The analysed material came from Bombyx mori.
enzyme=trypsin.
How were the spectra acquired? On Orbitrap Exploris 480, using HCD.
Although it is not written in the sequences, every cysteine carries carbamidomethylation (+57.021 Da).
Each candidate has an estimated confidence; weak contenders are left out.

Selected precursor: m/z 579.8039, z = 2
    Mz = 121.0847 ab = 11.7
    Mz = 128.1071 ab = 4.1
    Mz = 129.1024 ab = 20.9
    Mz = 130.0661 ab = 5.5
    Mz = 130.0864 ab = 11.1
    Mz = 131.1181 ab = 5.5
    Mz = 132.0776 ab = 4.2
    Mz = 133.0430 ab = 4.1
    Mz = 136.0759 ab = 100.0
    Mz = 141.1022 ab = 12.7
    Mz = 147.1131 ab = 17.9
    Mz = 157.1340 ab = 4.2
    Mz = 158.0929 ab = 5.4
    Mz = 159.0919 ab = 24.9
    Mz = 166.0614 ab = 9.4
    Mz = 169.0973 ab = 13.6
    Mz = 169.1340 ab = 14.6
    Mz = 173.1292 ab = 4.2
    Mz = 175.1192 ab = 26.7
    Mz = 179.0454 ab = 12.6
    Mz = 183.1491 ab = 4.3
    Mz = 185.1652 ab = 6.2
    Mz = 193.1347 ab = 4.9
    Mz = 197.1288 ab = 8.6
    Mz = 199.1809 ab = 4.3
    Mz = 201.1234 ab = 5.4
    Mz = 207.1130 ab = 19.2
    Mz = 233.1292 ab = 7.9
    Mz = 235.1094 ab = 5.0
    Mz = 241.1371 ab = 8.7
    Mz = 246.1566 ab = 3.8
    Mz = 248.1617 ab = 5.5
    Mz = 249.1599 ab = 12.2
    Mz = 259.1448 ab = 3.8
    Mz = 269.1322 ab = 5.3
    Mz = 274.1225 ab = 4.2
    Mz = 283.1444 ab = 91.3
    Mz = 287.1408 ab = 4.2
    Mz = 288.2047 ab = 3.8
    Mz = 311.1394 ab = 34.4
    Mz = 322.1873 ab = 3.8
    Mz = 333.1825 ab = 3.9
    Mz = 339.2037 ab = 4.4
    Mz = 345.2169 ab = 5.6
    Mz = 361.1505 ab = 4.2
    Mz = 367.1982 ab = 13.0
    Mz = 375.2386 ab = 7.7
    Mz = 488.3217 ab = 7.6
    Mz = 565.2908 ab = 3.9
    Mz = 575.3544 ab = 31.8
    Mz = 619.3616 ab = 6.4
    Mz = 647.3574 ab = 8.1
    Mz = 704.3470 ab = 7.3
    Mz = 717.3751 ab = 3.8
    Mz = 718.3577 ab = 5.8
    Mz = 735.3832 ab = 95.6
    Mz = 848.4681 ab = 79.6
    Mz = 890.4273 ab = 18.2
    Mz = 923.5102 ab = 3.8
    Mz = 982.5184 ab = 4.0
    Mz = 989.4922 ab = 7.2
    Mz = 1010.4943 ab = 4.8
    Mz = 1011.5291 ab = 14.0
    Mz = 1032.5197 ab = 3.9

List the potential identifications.
FYICSLSLR, probability 99%

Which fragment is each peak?
m/z 136.0759: imm Y
m/z 735.3832: y6
m/z 283.1444: a2
m/z 848.4681: y7
m/z 311.1394: b2
m/z 575.3544: y5
m/z 175.1192: y1
m/z 1011.5291: y8
m/z 375.2386: y3
m/z 488.3217: y4
m/z 718.3577: y6-NH3
m/z 158.0929: y1-NH3
m/z 201.1234: int. SL
m/z 274.1225: int. IC
m/z 173.1292: int. SL-CO
m/z 133.0430: imm C(cam)
m/z 717.3751: y6-H2O
m/z 288.2047: y2

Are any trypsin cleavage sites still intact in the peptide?
No, none.

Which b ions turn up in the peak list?
b2.

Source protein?
glutamate synthase (NADH) (751838, A0A8R2R3A0), residues 184 to 192 (other genes whose proteins hold it: 1).